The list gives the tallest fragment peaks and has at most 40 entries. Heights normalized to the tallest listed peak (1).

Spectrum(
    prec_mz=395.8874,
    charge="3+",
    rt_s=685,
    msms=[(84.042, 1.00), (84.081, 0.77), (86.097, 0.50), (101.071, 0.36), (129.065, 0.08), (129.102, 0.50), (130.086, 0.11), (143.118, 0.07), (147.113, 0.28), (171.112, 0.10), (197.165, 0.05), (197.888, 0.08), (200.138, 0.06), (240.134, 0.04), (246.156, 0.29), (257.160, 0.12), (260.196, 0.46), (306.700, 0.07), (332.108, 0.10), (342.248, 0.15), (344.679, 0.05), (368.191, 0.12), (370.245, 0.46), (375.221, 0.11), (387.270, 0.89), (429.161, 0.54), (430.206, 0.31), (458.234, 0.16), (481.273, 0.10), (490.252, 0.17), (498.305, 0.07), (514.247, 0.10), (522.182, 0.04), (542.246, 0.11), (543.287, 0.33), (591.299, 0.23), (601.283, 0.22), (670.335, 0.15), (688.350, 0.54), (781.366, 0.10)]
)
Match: KAGLQPTDDIK
Match probability: 0.99
Formula: C51H88N14O18; Precursor mass error: +0.2 ppm; Intensity explained: 60%; Bond coverage: 9 of 10; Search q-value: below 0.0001; Protein: Isoleucine--tRNA ligase, cytoplasmic (SMACR_07812, A0A8S8ZH26); Location: 996-1006; Precursor neutral mass: 1184.640 Da
Peak annotations:
- imm. K-17, 84.081
- imm. L/I, 86.097
- imm. Q, 101.071
- y1-18, 129.102
- y1-17, 130.086
- y1, 147.113
- b2, 200.138
- b3-17, 240.134
- b3, 257.160
- y2, 260.196
- int(TDD), 332.108
- a4, 342.248
- y6(2+), 344.679
- b4, 370.245
- y3, 375.221
- int(PTDD), 429.161
- b5-17, 481.273
- y4, 490.252
- b5, 498.305
- int(PTDDI), 542.246
- y5, 591.299
- y6-18, 670.335
- y6, 688.350

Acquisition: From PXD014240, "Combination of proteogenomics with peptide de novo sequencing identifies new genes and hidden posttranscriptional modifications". The sample comes from Sordaria macrospora. Sample conditions: strain: R19027 (wild type); genotype: wild type; genome: PRJNA391581; material: mycelium; time: 7 days; medium: BMM liquid medium; method: trypsin digestion, pH 8. The protein sample was treated with trypsin for digestion.